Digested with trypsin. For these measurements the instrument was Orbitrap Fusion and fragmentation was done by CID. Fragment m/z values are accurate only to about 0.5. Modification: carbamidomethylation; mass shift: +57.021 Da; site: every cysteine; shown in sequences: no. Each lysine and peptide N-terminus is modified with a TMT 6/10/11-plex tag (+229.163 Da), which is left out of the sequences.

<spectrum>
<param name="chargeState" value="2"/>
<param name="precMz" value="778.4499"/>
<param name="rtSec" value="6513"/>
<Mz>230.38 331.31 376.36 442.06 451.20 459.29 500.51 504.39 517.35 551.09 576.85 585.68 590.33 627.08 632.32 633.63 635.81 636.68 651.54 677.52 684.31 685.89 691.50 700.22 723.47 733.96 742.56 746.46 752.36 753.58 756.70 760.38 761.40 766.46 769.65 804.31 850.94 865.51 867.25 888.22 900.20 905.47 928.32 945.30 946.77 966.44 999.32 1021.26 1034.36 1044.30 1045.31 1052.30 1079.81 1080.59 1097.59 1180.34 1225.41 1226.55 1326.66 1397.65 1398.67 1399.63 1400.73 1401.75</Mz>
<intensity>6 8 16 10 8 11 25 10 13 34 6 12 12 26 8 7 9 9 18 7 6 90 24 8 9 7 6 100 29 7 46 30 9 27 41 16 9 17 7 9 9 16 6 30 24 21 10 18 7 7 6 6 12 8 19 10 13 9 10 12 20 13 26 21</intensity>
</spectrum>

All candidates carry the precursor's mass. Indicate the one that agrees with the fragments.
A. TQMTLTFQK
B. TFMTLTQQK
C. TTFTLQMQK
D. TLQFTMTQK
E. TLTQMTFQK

Selected: A, TQMTLTFQK.

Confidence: 99%
Interpreted peaks:
y1+ 376.36
y2+ 504.39
y3+ 651.54
y4+ 752.36
y5+ 865.51
y6+ 966.44
y7+ 1097.59
y8+ 1225.41
b1+ 331.31
b2+ 459.29
b3+ 590.33
b4+ 691.50
b5+ 804.31
b6+ 905.47
b7+ 1052.30
b2-NH3+ 442.06
b7-H2O+ 1034.36
precursor-H2O++ 769.65
y8+ isotope 1226.55